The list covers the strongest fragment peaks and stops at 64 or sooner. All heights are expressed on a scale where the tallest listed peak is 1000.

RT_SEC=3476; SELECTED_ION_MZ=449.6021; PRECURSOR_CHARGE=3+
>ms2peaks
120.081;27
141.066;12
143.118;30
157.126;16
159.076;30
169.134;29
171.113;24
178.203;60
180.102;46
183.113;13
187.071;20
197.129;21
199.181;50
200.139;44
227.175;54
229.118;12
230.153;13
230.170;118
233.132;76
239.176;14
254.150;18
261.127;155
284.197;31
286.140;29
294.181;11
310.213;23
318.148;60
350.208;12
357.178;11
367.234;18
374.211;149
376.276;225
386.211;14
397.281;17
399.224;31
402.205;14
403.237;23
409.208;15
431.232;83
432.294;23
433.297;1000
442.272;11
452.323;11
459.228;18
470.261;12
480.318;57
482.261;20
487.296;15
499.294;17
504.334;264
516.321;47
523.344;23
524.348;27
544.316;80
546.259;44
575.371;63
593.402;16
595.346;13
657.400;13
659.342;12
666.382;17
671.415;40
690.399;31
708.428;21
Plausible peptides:
* ILM(ox)LGLDAAGK(tmt): 0.99
Modifications: oxidation on M3 and a TMT 6/10/11-plex tag on K11
Matched intensity: 80%
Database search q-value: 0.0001
Taxon: Mus musculus
Stretches of unproven order: none
Assigned peaks: 143.118 -> internal LG-CO, 159.076 -> internal DA-CO, 171.113 -> internal LG, 187.071 -> internal DA, 199.181 -> a2, 227.175 -> b2, 229.118 -> internal LD, 230.170 -> whole tag, 233.132 -> internal LM(ox)-CO, 261.127 -> internal LM(ox), 284.197 -> internal LGL, 286.140 -> internal GLD, 310.213 -> b3-CH4SO, 318.148 -> internal M(ox)LG, 357.178 -> internal GLDA, 374.211 -> b3, 376.276 -> y1, 399.224 -> internal LGLD, 431.232 -> internal LM(ox)LG, 433.297 -> y2, 480.318 -> b5-CH4SO, 487.296 -> b4, 504.334 -> y3, 516.321 -> a5, 544.316 -> b5, 575.371 -> y4, 593.402 -> b6-CH4SO, 657.400 -> b6, 690.399 -> y5, 708.428 -> b7-CH4SO

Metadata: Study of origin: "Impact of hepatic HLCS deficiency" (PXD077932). Origin (species): Mus musculus. The digestion used trypsin. Tandem mass spectra were obtained on Orbitrap Fusion Lumos by means of HCD fragmentation.